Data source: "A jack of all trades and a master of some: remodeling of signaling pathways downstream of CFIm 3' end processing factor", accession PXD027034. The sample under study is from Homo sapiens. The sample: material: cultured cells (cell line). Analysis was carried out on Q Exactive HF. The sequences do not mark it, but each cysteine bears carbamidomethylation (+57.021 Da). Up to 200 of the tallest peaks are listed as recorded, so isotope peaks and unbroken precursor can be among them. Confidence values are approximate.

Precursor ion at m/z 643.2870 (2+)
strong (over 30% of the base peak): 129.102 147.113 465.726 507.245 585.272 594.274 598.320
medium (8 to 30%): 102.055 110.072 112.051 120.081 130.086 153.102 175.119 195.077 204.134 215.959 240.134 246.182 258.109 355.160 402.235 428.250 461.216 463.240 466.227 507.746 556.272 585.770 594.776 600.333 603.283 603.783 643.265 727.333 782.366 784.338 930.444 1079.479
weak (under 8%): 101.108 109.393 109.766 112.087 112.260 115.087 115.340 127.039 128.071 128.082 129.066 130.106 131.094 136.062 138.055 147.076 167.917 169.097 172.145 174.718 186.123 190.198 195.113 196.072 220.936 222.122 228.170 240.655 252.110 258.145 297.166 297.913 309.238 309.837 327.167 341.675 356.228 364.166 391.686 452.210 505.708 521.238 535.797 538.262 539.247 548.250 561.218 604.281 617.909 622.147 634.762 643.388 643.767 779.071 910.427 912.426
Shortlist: unknown
Measured neutral mass: 1284.559 Da